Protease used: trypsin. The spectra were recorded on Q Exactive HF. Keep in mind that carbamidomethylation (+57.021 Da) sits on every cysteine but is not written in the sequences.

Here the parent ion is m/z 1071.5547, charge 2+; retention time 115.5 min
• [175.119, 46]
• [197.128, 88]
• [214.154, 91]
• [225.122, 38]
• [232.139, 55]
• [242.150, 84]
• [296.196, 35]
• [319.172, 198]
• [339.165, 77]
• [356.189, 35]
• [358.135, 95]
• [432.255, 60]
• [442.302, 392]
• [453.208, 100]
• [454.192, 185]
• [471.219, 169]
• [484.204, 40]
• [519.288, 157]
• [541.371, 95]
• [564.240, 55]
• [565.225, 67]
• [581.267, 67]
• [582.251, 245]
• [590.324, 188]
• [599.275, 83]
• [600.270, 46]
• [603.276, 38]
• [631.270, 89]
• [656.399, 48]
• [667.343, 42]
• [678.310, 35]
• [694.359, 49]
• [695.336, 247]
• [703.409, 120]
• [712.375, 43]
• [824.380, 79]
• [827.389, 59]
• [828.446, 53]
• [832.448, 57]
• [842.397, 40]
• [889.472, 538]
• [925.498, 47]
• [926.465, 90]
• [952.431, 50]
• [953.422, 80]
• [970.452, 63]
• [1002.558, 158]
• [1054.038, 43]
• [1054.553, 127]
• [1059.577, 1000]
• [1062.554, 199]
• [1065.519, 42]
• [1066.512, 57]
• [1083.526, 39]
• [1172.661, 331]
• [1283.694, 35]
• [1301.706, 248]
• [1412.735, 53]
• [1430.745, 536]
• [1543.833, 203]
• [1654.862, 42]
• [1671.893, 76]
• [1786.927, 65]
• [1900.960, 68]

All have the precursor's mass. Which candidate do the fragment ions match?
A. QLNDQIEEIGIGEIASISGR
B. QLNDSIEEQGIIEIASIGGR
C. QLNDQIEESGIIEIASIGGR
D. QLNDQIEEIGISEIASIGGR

Choice A, QLNDQIEEIGIGEIASISGR. Counting the matched b and y ions gives 24 for A, 8 for B, 15 for C and 19 for D.

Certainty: almost certain
Peak annotations:
y11+	1059.577
y9+	889.472
y14+	1430.745
y12+	1172.661
y13+	1301.706
b6-NH3+	695.336
b5-NH3+	582.251
y15+	1543.833
prec-H2O++	1062.554
y3+	319.172
y6+	590.324
b4-NH3+	454.192
b4+	471.219
y10+	1002.558
y5+	519.288
y7+	703.409
b4-H2O+	453.208
internal-NDQ	358.135
a2+	214.154
b2+	242.150
b5+	599.275
b8-NH3+	953.422
b7-NH3+	824.380
b3-NH3+	339.165
y16+	1671.893
y18+	1900.960
b5-H2O+	581.267
y17+	1786.927
b8+	970.452
y4+	432.255
y8+	832.448
b9-NH3+	1066.512
y2+	232.139
y14-H2O+	1412.735
b8-H2O+	952.431
y1+	175.119
b9-H2O+	1065.519
y16-NH3+	1654.862
b9+	1083.526
b2-NH3+	225.122
b3+	356.189
y13-H2O+	1283.694